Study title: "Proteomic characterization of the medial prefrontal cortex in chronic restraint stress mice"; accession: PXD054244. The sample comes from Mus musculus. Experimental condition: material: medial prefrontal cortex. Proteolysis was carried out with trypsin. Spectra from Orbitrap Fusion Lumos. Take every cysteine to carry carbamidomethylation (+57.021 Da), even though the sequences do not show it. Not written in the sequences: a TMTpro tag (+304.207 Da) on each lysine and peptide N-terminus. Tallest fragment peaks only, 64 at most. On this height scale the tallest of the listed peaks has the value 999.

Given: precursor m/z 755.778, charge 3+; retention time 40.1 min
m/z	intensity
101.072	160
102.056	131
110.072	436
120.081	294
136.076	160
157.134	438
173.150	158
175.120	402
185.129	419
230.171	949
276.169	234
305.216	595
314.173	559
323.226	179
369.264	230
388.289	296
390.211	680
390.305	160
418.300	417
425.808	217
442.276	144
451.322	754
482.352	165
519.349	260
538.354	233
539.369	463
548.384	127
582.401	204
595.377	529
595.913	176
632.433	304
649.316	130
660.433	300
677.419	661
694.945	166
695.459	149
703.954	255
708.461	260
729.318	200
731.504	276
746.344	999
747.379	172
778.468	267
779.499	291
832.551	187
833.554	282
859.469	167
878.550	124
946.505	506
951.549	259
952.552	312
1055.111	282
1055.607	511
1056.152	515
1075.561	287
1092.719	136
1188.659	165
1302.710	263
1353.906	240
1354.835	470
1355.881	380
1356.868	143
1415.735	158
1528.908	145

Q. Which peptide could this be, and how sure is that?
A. KLLNLESLPSGDQSR, 0.99

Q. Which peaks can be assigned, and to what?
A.
- y1, 175.12
- y3, 390.21
- y7, 746.34
- y13, 1415.74
- b1^2+, 369.26
- b2^2+, 425.81
- b3^2+, 482.35
- b4^2+, 539.37
- b5^2+, 595.91
- b6^2+, 660.43
- b7^2+, 703.95
- y7-17, 729.32
- b7-18^2+, 694.95
- immonium Q, 101.07
- immonium E, 102.06
- whole tag, 305.22

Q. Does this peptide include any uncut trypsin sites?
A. 1, after K1.

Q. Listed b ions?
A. b1, b2, b3, b4, b5, b6 and b7.